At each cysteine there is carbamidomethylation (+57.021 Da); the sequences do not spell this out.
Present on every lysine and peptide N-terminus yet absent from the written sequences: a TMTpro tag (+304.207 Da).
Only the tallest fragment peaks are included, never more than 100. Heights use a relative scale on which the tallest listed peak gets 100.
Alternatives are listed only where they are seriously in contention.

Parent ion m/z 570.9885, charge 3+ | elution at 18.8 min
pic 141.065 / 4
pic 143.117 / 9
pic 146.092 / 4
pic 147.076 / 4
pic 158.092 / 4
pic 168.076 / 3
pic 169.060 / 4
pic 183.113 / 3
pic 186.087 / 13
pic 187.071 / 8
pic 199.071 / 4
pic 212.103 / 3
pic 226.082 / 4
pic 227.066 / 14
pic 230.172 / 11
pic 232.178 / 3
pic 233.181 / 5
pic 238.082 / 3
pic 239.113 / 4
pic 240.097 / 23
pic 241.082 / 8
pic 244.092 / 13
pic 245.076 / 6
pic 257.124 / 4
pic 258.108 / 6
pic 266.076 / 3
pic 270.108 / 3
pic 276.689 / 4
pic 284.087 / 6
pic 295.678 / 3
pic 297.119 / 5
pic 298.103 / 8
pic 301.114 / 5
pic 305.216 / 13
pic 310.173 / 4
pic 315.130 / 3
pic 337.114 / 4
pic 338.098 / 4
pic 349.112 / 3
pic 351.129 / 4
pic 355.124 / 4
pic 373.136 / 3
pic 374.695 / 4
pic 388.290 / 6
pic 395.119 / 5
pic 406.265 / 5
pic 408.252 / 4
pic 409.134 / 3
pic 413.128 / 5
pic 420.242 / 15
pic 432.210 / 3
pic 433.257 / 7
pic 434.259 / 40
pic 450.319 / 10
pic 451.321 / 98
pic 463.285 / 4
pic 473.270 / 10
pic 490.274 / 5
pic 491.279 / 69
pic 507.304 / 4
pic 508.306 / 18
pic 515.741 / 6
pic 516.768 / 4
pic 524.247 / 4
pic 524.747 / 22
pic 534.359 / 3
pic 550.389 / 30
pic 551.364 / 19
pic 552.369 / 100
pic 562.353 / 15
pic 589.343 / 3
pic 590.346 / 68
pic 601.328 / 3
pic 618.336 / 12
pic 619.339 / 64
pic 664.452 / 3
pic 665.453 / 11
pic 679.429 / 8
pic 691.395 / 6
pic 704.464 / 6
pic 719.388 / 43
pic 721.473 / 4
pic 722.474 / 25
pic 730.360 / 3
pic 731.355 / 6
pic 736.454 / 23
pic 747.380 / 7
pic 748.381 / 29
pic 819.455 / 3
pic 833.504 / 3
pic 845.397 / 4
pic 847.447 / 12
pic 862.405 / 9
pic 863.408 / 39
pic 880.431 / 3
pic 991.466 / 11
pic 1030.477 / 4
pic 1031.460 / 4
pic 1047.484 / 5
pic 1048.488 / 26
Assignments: y1 (451.321), b2 (491.279), b3 (590.346), b4 (719.388), y2 (550.389), y4 (736.454), b1 (420.242), a3 (562.353), cleaved tag (305.216), b5 (847.447), b2-H2O (473.270), y3 (679.429), a4 (691.395), QGE-H2O internal (297.119), a2 (463.285), QGE internal (315.130), a5 (819.455)
Possible sequences: {"DAVEQQGEVK": "99%"}
Mods: only the fixed ones
Molecular formula: C61[13C]14H125N15[15N]4O25
Error: -0.5 ppm
Intensity explained: 35%
Bonds covered: 9 of 9
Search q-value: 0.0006
Protein match: Cell growth-regulating nucleolar protein (LYAR, Q9NX58)
Residues: 176-185
Neutral mass: 1709.944 Da
Order taken from the database: none
Probable second peptide in the scan: EGQEDQGLTK (3+, m/z 571.65): y2 (552.369), b3 (619.339), y3 (665.453), y4 (722.474), b4 (748.381), b5 (863.408), b6 (991.466), b7 (1048.488)

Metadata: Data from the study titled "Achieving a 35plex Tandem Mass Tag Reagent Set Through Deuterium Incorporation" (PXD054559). Taxonomy: Homo sapiens. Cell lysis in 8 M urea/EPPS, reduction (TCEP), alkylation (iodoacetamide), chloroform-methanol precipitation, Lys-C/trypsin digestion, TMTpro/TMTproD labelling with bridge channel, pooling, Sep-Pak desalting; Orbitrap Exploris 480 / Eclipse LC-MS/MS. Experimental condition: material: cells. The peptides result from digestion with trypsin. Precursors were fragmented using HCD.